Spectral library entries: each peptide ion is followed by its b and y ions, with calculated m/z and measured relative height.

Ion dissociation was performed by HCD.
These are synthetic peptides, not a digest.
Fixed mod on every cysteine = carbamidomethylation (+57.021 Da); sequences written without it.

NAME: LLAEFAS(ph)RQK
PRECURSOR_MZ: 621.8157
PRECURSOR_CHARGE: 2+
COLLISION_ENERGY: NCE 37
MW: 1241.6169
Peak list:
#1 (147.113,19) y1
#2 (227.175,100) b2
#3 (298.213,24) b3
#4 (431.272,6) y3

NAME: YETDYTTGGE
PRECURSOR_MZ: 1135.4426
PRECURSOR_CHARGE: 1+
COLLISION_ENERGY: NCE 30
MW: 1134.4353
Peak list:
#1 (148.060,14) y1
#2 (205.082,14) y2
#3 (262.103,31) y3
#4 (293.113,100) b2
#5 (363.151,45) y4
#6 (394.161,39) b3
#7 (464.199,46) y5
#8 (509.188,91) b4
#9 (672.251,37) b5
#10 (773.299,23) b6

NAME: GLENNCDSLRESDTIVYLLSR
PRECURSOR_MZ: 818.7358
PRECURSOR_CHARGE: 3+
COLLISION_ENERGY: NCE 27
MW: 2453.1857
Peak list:
#1 (171.113,44) b2
#2 (175.119,7) y1
#3 (262.151,12) y2
#4 (300.155,12) b3
#5 (326.195,4) y5^2+
#6 (375.235,21) y3
#7 (375.729,3) y6^2+
#8 (414.198,5) b4
#9 (488.319,28) y4
#10 (528.241,6) b5
#11 (580.262,1) b10^2+
#12 (644.783,3) b11^2+
#13 (651.382,84) y5
#14 (688.272,2) b6
#15 (726.396,23) y12^2+
#16 (745.812,5) b13^2+
#17 (750.451,100) y6
#18 (782.938,9) y13^2+
#19 (796.336,11) b14^2+
#20 (826.454,34) y14^2+
#21 (852.878,5) b15^2+
#22 (863.535,21) y7
#23 (883.968,32) y15^2+
#24 (902.413,2) b16^2+
#25 (963.983,48) y16^2+
#26 (964.583,20) y8
#27 (983.944,1) b17^2+
#28 (1021.005,49) y17^2+
#29 (1078.026,100) y18^2+
#30 (1079.609,11) y9
#31 (1142.547,65) y19^2+
#32 (1159.516,1) b10
#33 (1166.642,6) y10
#34 (1295.684,4) y11
#35 (1490.618,2) b13
#36 (1591.665,1) b14
#37 (1803.818,1) b16